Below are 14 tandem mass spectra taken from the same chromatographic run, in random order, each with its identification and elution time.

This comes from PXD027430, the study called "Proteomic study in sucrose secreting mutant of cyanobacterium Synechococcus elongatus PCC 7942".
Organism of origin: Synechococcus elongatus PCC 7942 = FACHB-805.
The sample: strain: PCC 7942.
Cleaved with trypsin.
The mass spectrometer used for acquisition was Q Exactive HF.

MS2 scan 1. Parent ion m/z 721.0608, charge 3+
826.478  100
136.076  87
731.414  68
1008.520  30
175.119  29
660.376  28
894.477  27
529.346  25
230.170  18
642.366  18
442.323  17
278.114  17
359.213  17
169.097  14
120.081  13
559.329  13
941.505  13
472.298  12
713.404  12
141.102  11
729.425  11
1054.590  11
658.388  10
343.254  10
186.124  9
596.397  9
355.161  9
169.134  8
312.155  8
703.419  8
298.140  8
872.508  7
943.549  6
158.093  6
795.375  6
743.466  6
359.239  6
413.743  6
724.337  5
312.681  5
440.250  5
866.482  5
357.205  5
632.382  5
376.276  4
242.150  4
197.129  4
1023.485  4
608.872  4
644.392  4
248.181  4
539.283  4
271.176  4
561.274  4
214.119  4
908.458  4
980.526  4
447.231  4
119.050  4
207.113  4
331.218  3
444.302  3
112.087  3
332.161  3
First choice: [+229.1629]-EISTAYNVLDPAEGIALR
Conf.: 99%
Explained peaks: R-NH3 immonium = 112.087; Y immonium = 136.076; internal PA-CO = 141.102; y1-NH3 = 158.093; internal PA = 169.097; y1 = 175.119; internal NV-CO = 186.124; internal NV = 214.119; tag ion = 230.170; internal GIA = 242.150; y2-NH3 = 271.176; internal YN = 278.114; internal PAE = 298.140; a1 = 331.218; internal PAEG = 355.161; b1 = 359.213; y3 = 359.239; y8^2 = 413.743; a2 = 444.302; b2 = 472.298; y5 = 529.346; internal PAEGIA = 539.283; b3 = 559.329; a4 = 632.382; b4-H2O = 642.366; y6 = 658.388; b4 = 660.376; a5 = 703.419; b5-H2O = 713.404; y7 = 729.425; b5 = 731.414; y8 = 826.478; a6 = 866.482; b6 = 894.477; y9 = 941.505; a7 = 980.526; b7 = 1008.520; y10 = 1054.590
tR = 80.8 min

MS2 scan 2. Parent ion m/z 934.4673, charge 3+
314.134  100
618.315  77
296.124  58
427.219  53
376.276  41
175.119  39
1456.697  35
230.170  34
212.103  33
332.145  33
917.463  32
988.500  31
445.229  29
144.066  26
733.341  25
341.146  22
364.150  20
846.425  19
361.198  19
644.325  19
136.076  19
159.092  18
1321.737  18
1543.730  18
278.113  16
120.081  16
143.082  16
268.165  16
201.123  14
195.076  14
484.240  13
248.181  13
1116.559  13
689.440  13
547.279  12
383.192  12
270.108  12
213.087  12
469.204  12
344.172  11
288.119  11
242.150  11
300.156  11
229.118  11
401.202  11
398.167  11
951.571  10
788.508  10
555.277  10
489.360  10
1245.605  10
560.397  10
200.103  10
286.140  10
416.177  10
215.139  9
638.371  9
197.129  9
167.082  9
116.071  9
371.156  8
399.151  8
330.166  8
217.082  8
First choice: [+42.0106]-TSTLQATDIATLSPNEQAAIDAWWR
Conf.: 99%
Explained peaks: a1 = 116.071; internal AA = 143.082; b1 = 144.066; W immonium = 159.092; y1 = 175.119; internal TL-H2O = 197.129; internal QA = 200.103; internal LS = 201.123; internal PN = 212.103; b2-H2O = 213.087; internal TL = 215.139; internal TD = 217.082; internal DI = 229.118; internal LQ = 242.150; internal ATD-H2O = 270.108; internal ATD = 288.119; internal DIA = 300.156; b3-H2O = 314.134; internal TDI = 330.166; b3 = 332.145; internal PNE = 341.146; y2-NH3 = 344.172; y2 = 361.198; internal ATDI = 401.202; internal QATD = 416.177; b4-H2O = 427.219; b4 = 445.229; internal PNEQ = 469.204; y3 = 547.279; b5-H2O = 555.277; y4 = 618.315; b6 = 644.325; y5 = 733.341; y6 = 846.425; y7 = 917.463; y8 = 988.500; y9 = 1116.559; y10 = 1245.605; y12 = 1456.697; y13 = 1543.730
tR = 109.7 min

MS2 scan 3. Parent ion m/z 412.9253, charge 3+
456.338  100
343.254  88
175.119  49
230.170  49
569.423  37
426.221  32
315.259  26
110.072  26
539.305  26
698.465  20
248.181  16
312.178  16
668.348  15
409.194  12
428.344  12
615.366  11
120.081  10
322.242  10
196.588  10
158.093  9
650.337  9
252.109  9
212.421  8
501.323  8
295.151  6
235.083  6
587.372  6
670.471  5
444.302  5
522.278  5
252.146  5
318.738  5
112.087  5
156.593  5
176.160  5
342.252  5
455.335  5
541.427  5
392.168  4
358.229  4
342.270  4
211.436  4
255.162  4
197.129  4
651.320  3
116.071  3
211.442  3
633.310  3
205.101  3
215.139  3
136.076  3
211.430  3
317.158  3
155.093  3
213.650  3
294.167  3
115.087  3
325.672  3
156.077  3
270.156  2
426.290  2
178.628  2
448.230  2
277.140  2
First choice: [+229.1629]-LLLELNHR
Conf.: 99%
Explained peaks: H immonium = 110.072; R-NH3 immonium = 112.087; y2^2 = 156.593; y1-NH3 = 158.093; y1 = 175.119; y3-NH3^2 = 205.101; tag ion = 230.170; internal NH = 252.109; y4^2 = 270.156; y2-H2O = 294.167; y2-NH3 = 295.151; y2 = 312.178; a1 = 315.259; y5-H2O^2 = 325.672; b1 = 343.254; y3-NH3 = 409.194; y3 = 426.221; a2 = 428.344; b2 = 456.338; y4-NH3 = 522.278; y4 = 539.305; a3 = 541.427; b3 = 569.423; y5-H2O = 650.337; y5-NH3 = 651.320; y5 = 668.348; a4 = 670.471; b4 = 698.465
tR = 46.0 min

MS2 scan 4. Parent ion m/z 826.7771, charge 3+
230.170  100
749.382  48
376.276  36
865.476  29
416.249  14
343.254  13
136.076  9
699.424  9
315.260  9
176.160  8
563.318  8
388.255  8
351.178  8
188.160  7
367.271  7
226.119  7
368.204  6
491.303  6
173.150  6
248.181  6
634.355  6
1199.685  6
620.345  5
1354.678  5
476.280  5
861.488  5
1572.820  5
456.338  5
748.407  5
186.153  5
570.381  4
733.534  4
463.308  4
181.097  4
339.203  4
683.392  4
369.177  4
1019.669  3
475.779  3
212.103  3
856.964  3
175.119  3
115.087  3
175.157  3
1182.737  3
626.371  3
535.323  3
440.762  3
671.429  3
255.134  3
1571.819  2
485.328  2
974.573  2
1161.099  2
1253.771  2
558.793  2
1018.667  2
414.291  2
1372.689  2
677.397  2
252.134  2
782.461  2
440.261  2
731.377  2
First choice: [+229.1629]-WFADPNRYPQLLQEDK[+229.1629]
Conf.: 99%
Explained peaks: Y immonium = 136.076; tag ion = 230.170; internal PQL = 339.203; internal PNR = 368.204; y1 = 376.276; a1 = 388.255; b1 = 416.249; y2 = 491.303; a2 = 535.323; b7^2 = 558.793; b2 = 563.318; y3 = 620.345; b3 = 634.355; b4-H2O = 731.377; y4 = 748.407; b4 = 749.382; b12-H2O^2 = 856.964; y5 = 861.488; y12^2 = 865.476; y6 = 974.573; y8 = 1199.685
tR = 72.1 min

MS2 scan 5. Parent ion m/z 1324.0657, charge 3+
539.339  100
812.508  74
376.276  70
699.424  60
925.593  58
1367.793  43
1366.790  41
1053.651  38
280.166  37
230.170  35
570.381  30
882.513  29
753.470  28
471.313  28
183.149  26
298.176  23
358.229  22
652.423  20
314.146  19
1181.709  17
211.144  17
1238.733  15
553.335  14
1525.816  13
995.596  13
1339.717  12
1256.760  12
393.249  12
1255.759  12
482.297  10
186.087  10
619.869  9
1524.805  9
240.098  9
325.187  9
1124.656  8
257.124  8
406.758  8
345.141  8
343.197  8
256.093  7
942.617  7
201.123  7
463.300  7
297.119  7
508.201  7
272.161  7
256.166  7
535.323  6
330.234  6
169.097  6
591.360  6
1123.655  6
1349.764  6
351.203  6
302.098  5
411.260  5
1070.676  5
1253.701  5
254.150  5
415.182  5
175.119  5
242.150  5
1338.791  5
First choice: [+229.1629]-QIVELLQQGQPLSIAAIADDLGQSEQIETIYK[+229.1629]
Conf.: 99%
Explained peaks: internal PL-CO = 183.149; internal QG = 186.087; internal LS = 201.123; internal PL = 211.144; tag ion = 230.170; internal LQ = 242.150; internal SIA-H2O = 254.150; internal IAA = 256.166; internal QQ = 257.124; internal SIA = 272.161; internal PLS-H2O = 280.166; internal PLS = 298.176; internal ADD = 302.098; internal QQG = 314.146; a1 = 330.234; internal SIAA = 343.197; internal QSE = 345.141; b1 = 358.229; y1 = 376.276; internal PLSI = 411.260; internal IADD = 415.182; b2 = 471.313; internal PLSIA = 482.297; y2 = 539.339; internal PLSIAA = 553.335; b3 = 570.381; y3 = 652.423; b4 = 699.424; y4 = 753.470; b5 = 812.508; y5 = 882.513; b6 = 925.593; y6 = 995.596; b7 = 1053.651; y7 = 1123.655; y7+i = 1124.656; b8 = 1181.709; b9 = 1238.733; a10 = 1338.791; b10-NH3 = 1349.764; b10 = 1366.790; b10+i = 1367.793; y11 = 1524.805; y11+i = 1525.816
tR = 115.2 min

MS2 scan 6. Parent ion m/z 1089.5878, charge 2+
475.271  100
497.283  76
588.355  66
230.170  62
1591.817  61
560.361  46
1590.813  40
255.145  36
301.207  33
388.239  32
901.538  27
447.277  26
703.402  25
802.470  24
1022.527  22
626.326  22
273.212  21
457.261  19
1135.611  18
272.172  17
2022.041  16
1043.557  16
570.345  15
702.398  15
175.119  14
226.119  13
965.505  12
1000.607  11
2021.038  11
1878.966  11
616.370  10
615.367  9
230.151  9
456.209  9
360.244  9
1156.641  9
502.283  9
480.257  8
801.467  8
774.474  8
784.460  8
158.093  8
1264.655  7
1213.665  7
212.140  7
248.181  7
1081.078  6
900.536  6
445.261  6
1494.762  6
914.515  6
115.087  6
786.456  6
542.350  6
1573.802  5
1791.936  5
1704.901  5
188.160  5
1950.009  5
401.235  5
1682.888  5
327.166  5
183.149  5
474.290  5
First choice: [+229.1629]-ASSLPTQELGPLEEPQPR
Conf.: 99%
Explained peaks: y1-NH3 = 158.093; y1 = 175.119; internal PQ = 226.119; tag ion = 230.170; y2-NH3 = 255.145; y2 = 272.172; a1 = 273.212; b1 = 301.207; internal PTQ = 327.166; a2 = 360.244; b2 = 388.239; a3 = 447.277; internal PTQE = 456.209; b3-H2O = 457.261; b3 = 475.271; y4-NH3 = 480.257; y4 = 497.283; a4 = 560.361; b4-H2O = 570.345; b4 = 588.355; y5 = 626.326; b6 = 786.456; b7 = 914.515; y8 = 965.505; y9 = 1022.527; b8 = 1043.557; p-NH3^2 = 1081.078; y10 = 1135.611; b9 = 1156.641; b10 = 1213.665; y11 = 1264.655; y14 = 1590.813; y14+i = 1591.817
tR = 59.9 min

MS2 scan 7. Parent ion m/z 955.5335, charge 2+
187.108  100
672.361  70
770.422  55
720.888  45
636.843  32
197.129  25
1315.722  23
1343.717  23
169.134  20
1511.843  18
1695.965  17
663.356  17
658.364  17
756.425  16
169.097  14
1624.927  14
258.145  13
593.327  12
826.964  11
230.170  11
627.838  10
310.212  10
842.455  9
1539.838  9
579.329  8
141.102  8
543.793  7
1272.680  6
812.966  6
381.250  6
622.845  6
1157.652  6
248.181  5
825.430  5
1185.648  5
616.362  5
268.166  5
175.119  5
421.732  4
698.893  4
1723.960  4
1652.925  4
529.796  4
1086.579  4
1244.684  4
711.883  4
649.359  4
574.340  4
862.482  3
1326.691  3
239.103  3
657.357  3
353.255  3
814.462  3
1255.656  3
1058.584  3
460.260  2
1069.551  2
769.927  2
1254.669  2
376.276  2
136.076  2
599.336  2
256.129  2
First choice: [+229.1629]-TERPEPFVSAPVIAPA
Conf.: 99%
Explained peaks: y2-H2O = 169.097; internal PV-CO = 169.134; y2 = 187.108; internal PV = 197.129; tag ion = 230.170; internal SAP = 256.129; y3 = 258.145; internal APV = 268.166; internal PVI = 310.212; internal APVI = 381.250; b2 = 460.260; b8^2 = 593.327; b3-NH3 = 599.336; b3 = 616.362; b9-H2O^2 = 627.838; b9^2 = 636.843; b10-H2O^2 = 663.356; b10^2 = 672.361; b11-H2O^2 = 711.883; b11^2 = 720.888; b12^2 = 770.422; a5 = 814.462; b5-NH3 = 825.430; b13^2 = 826.964; b5 = 842.455; b14^2 = 862.482; a7 = 1058.584; b7-NH3 = 1069.551; b7 = 1086.579; a8 = 1157.652; b8 = 1185.648; a9 = 1244.684; b9-H2O = 1254.669; b9-NH3 = 1255.656; b9 = 1272.680; a10 = 1315.722; b10-NH3 = 1326.691; b10 = 1343.717; a12 = 1511.843; b12 = 1539.838; a13 = 1624.927; b13 = 1652.925; a14 = 1695.965; b14 = 1723.960
tR = 63.1 min

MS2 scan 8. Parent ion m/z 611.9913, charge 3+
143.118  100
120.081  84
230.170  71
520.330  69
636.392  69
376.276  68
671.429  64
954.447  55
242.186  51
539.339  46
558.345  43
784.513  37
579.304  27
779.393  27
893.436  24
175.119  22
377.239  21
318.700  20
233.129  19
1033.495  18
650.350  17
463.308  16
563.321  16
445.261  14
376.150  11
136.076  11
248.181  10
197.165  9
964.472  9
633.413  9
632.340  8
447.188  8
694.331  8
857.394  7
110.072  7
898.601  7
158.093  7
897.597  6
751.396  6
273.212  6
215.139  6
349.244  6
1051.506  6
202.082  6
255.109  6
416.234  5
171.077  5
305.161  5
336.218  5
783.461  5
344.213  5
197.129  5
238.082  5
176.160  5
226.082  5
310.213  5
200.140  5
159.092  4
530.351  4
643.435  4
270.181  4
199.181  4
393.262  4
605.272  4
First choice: [+229.1629]-FWSENASFPYK[+229.1629]
Conf.: 99%
Explained peaks: F immonium = 120.081; Y immonium = 136.076; W immonium = 159.092; tag ion = 230.170; y3^2 = 318.700; a1 = 349.244; y1 = 376.276; b1 = 377.239; y2 = 539.339; b2 = 563.321; b3-H2O = 632.340; y3 = 636.392; b3 = 650.350; a4 = 751.396; b4 = 779.393; y4 = 783.461; b5 = 893.436; b6 = 964.472; b7-H2O = 1033.495; b7 = 1051.506
Further peaks fit a co-eluting peptide: [+229.1629]-NTLIILTSNIGSK[+229.1629] (3+), giving b2 = 445.261; y2 = 463.308; y3 = 520.330; b3 = 558.345; y4 = 633.413; b4 = 671.429; b5 = 784.513; b6 = 897.597
tR = 73.2 min

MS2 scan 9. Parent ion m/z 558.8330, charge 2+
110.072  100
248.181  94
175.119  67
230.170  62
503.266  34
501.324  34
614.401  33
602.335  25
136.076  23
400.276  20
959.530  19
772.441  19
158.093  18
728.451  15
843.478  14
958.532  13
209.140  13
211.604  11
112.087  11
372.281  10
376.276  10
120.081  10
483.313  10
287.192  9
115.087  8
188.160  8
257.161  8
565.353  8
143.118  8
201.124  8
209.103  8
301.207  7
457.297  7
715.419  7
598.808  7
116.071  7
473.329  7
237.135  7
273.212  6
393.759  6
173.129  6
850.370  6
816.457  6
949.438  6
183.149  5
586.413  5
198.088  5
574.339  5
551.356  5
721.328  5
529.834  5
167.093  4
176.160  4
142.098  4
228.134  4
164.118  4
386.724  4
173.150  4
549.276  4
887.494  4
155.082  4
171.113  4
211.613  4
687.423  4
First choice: [+229.1629]-ASDVIGAVR
Conf.: 99%
Explained peaks: R-NH3 immonium = 112.087; y1-NH3 = 158.093; y1 = 175.119; internal GAV = 228.134; tag ion = 230.170; y2-NH3 = 257.161; a1 = 273.212; b1 = 301.207; b3 = 503.266; a4 = 574.339; b4 = 602.335; y6 = 614.401; a5 = 687.423; b5 = 715.419; b6 = 772.441; y8 = 816.457; b7 = 843.478
tR = 36.2 min

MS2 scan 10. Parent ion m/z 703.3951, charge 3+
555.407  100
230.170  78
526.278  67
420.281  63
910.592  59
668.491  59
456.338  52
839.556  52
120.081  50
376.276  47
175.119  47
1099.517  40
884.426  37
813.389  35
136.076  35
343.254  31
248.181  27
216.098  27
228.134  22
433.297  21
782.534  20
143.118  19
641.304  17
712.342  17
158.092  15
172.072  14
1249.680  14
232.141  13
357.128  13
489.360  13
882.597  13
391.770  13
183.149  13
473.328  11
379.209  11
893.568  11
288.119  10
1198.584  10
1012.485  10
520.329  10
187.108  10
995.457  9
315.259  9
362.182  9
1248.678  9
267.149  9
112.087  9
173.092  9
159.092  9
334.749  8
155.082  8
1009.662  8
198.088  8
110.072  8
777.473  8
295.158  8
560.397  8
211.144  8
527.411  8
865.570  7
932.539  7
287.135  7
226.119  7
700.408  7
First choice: [+229.1629]-LLVLNGAVSQATADFFGR
Conf.: 99%
Explained peaks: R-NH3 immonium = 112.087; F immonium = 120.081; internal AT-H2O = 155.082; y1-NH3 = 158.092; internal NG = 172.072; internal AT = 173.092; y1 = 175.119; internal VS = 187.108; internal SQ-H2O = 198.088; internal SQ = 216.098; internal LN = 228.134; tag ion = 230.170; y2 = 232.141; internal SQA = 287.135; internal TAD = 288.119; a1 = 315.259; b1 = 343.254; y3-NH3 = 362.182; y3 = 379.209; b2 = 456.338; y4 = 526.278; a3 = 527.411; b3 = 555.407; y5 = 641.304; b4 = 668.491; y6 = 712.342; b5 = 782.534; y7 = 813.389; b6 = 839.556; a7 = 882.597; y8 = 884.426; b7-NH3 = 893.568; b7 = 910.592; y9-NH3 = 995.457; b8 = 1009.662; y9 = 1012.485; y10 = 1099.517; y11 = 1198.584
tR = 98.3 min

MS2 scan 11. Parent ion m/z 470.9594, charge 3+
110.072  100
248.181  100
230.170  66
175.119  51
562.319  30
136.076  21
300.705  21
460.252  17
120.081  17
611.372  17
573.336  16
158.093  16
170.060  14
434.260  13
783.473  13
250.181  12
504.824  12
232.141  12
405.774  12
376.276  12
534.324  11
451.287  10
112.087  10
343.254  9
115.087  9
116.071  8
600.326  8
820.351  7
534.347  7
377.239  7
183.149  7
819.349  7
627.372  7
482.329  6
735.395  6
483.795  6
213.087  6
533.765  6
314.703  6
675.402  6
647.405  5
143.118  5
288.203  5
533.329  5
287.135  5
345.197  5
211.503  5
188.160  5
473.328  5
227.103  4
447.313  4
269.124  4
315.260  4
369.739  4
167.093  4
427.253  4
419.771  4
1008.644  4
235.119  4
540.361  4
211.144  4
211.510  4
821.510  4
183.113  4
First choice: [+229.1629]-LREPIIGVER
Conf.: 99%
Explained peaks: R-NH3 immonium = 112.087; y1-NH3 = 158.093; y1 = 175.119; tag ion = 230.170; b2^2 = 250.181; y2-NH3 = 287.135; b3^2 = 314.703; a1 = 315.260; b1 = 343.254; b5^2 = 419.771; y4 = 460.252; b2-NH3 = 482.329; b7^2 = 504.824; y5 = 573.336; b3-NH3 = 611.372; y7 = 783.473; b5-NH3 = 821.510; b7 = 1008.644
tR = 37.7 min

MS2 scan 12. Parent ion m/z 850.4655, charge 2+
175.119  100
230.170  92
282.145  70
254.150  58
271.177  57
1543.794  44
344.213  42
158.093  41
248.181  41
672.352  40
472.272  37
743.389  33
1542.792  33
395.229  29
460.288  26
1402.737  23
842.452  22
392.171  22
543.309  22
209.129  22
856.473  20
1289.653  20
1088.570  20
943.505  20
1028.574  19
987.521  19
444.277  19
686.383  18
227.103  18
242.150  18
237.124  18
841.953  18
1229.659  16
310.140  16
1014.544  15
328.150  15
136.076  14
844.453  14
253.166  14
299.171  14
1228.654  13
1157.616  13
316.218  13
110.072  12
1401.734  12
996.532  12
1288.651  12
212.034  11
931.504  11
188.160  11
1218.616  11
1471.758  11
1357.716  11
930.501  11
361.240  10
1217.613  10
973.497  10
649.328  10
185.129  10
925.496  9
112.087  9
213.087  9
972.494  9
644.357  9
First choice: [+229.1629]-NQAEALSAPETALR
Conf.: 99%
Explained peaks: R-NH3 immonium = 112.087; y1-NH3 = 158.093; y1 = 175.119; internal AL = 185.129; internal PE = 227.103; tag ion = 230.170; y2-NH3 = 271.177; internal PET-H2O = 310.140; a1 = 316.218; internal PET = 328.150; b1 = 344.213; a2 = 444.277; y4 = 460.288; b2 = 472.272; b3 = 543.309; a4 = 644.357; b4 = 672.352; y6 = 686.383; b5 = 743.389; p-NH3^2 = 841.953; p-NH3^2+i = 842.452; y8 = 844.453; b6 = 856.473; b7-H2O = 925.496; b7 = 943.505; b8-H2O = 996.532; b8 = 1014.544; y10 = 1028.574; y11 = 1157.616; y12 = 1228.654; y12+i = 1229.659
tR = 43.1 min

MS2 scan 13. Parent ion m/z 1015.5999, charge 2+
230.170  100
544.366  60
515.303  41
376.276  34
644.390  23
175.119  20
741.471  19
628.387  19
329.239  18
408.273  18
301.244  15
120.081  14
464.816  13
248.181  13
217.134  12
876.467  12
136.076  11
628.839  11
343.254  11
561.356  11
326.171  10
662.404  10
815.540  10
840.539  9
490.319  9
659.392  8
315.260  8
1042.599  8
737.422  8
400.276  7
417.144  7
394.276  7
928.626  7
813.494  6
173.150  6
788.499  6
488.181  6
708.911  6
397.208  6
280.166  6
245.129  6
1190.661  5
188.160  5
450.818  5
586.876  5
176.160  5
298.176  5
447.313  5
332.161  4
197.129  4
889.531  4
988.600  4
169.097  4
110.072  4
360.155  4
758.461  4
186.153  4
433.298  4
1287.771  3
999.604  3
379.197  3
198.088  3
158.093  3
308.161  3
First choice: [+229.1629]-VADLLVSDVNITANK[+229.1629]
Conf.: 99%
Explained peaks: tag ion = 230.170; a1 = 301.244; b1 = 329.239; y1 = 376.276; b2 = 400.276; y2 = 490.319; b3 = 515.303; y3 = 561.356; b4 = 628.387; y4-H2O = 644.390; y4 = 662.404; b5 = 741.471; b6 = 840.539; y6 = 889.531; y7 = 988.600; b8 = 1042.599; y9 = 1190.661
tR = 79.6 min

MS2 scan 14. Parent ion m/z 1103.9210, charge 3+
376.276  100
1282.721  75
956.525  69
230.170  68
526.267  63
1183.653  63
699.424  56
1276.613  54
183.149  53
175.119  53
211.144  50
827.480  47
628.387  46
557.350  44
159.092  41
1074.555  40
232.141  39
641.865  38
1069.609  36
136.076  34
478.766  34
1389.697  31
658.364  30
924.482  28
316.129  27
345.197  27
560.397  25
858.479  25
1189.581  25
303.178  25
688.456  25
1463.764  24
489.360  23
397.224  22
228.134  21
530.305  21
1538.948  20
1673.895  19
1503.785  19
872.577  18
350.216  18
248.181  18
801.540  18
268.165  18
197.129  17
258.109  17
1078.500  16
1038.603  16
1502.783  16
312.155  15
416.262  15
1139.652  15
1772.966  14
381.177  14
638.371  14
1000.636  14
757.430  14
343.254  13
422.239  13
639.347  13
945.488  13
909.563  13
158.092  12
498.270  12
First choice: [+229.1629]-LVDAAQELNVPLWEILSDSETVQNLAGR
Conf.: 99%
Explained peaks: y1-NH3 = 158.092; W immonium = 159.092; y1 = 175.119; internal PL-CO = 183.149; internal VP = 197.129; internal PL = 211.144; internal LN = 228.134; tag ion = 230.170; y2 = 232.141; internal QE = 258.109; y3 = 303.178; internal WE = 316.129; b1 = 343.254; internal PLW = 397.224; y4 = 416.262; internal PLWE = 526.267; y5 = 530.305; b3 = 557.350; b4 = 628.387; internal PLWEI = 639.347; y6 = 658.364; b5 = 699.424; y7 = 757.430; b6 = 827.480; y8 = 858.479; b7 = 956.525; b8 = 1069.609; y10 = 1074.555; b9 = 1183.653; y11 = 1189.581; y12 = 1276.613; b10 = 1282.721; y13 = 1389.697; y14 = 1502.783; y14+i = 1503.785
tR = 117.7 min